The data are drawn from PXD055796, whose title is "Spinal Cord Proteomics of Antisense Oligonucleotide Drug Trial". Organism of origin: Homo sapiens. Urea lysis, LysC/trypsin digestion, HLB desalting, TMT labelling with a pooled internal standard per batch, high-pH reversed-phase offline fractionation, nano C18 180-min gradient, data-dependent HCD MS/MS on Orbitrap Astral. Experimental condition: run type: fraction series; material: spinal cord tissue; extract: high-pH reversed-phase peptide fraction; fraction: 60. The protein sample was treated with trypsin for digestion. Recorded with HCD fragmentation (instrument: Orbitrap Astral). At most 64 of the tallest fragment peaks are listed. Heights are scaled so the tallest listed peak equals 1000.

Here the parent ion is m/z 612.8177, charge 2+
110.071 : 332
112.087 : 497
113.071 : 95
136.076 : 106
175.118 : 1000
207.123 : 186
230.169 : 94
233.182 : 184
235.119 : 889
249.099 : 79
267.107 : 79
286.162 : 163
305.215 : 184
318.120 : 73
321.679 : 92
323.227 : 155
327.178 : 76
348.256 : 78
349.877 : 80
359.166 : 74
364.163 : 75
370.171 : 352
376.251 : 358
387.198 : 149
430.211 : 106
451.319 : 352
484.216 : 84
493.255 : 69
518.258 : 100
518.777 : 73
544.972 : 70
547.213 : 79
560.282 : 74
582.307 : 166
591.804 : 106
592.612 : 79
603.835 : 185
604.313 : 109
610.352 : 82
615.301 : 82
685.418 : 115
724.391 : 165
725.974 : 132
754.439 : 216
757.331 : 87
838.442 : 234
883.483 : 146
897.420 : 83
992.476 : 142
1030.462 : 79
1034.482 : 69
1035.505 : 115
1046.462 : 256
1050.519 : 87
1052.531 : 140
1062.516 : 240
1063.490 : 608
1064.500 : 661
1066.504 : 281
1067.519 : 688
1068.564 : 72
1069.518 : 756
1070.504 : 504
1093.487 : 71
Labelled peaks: {"y1 +R": 175.118, "y3 +PD": 387.198, "b1 +(+304.21)-A": 376.251, "b3 +SF": 610.352, "b4 +N": 724.391, "b5 +N": 838.442, "b7 +PD": 1050.519, "y3-NH3": 370.171, "y4-NH3": 484.216, "a1": 348.256, "immonium R-NH3": 112.087, "whole tag": 305.215}
Call: (+304.21)-ASFNNPDR, 0.98
Mods: a TMTpro tag on the N-terminus; Calculated monoisotopic mass: 1223.6219 Da; Explained intensity: 25%; Cleavages seen: 5 of 7; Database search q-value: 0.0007; Protein: UV excision repair protein RAD23 homolog B (RAD23B, P54727); Protein positions: 213-220; Organism: Homo sapiens; Precursor neutral mass: 1223.621 Da